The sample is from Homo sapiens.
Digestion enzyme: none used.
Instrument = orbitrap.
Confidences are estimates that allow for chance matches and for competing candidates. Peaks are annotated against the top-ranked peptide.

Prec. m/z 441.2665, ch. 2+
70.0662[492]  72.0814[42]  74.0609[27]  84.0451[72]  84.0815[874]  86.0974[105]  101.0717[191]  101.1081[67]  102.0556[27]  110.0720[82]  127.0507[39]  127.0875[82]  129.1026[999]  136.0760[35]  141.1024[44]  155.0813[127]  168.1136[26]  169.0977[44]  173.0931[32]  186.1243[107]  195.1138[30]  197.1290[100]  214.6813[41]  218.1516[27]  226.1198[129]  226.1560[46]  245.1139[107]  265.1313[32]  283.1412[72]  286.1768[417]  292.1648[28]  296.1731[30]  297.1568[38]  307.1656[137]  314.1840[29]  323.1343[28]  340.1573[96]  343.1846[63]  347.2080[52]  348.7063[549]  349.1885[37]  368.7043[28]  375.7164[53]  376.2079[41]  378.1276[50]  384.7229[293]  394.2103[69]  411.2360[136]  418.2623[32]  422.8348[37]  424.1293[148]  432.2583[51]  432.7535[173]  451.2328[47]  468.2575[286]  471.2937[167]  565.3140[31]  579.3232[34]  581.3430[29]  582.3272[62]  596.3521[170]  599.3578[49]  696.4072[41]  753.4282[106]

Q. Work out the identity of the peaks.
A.
y3 286.1768
y5 471.2937
y6 599.3578
y7 696.4072
y7²⁺ 348.7063
y8 753.4282
b2 186.1243
b4 411.2360
b5 468.2575
b6 596.3521
b7²⁺ 347.2080
b8²⁺ 375.7164
y6-NH3 582.3272
y8-NH3²⁺ 368.7043
b2-H2O 168.1136
b2-NH3 169.0977
b4-NH3 394.2103
b5-NH3 451.2328
b5-NH3²⁺ 226.1198
b6-NH3 579.3232
a1 101.1081
precursor-H2O²⁺ 432.2583
precursor-NH3²⁺ 432.7535
int(GP-CO) 127.0875
int(GP) 155.0813
int(KP) 226.1560
int(GPQ) 283.1412
int(QGK) 314.1840
int(PQGKPG) 565.3140
immonium P 70.0662
immonium Q-NH3 84.0451
immonium K-NH3 84.0815
immonium L/I 86.0974
immonium Q 101.0717

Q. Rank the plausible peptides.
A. {"KGPQGKPGL": "very strong"}

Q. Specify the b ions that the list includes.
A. b2, b4, b5, b6, b7 and b8.